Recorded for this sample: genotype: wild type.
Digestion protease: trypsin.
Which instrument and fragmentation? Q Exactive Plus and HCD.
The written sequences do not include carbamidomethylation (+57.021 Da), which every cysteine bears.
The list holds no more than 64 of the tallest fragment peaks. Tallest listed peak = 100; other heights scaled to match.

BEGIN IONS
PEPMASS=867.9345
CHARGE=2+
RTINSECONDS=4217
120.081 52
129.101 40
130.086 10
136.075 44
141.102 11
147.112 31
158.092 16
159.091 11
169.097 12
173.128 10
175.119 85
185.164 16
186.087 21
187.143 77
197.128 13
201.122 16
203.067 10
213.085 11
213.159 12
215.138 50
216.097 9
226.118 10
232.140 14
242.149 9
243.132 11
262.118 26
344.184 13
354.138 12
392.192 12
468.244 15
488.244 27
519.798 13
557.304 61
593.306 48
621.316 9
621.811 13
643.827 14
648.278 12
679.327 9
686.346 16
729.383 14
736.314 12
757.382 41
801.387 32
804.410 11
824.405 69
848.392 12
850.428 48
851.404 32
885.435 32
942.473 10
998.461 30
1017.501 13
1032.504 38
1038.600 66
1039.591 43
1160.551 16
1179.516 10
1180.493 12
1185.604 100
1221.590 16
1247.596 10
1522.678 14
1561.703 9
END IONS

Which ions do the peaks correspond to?
F immonium: 120.08
y1-NH3+: 158.09
y1+: 175.12
a2+: 185.16
b2+: 213.16
y2+: 232.14
y5+: 557.30
y6+: 686.35
y7+: 757.38
b8+: 850.43
y8+: 885.44
y9+: 1032.50
y11+: 1247.60

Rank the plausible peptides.
- VLSSTSQFQAEPVEGR 0.99

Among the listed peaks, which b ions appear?
b2 and b8.

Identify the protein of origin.
Isoform 3 of Ankyrin-2 (Ank2, Q8C8R3-3), residues 993 to 1008 (other genes whose proteins hold it: 1).

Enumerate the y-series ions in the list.
y1, y2, y5, y6, y7, y8, y9 and y11.

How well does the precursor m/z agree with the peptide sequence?
-2.3 ppm, based on a calculated m/z of 867.9365.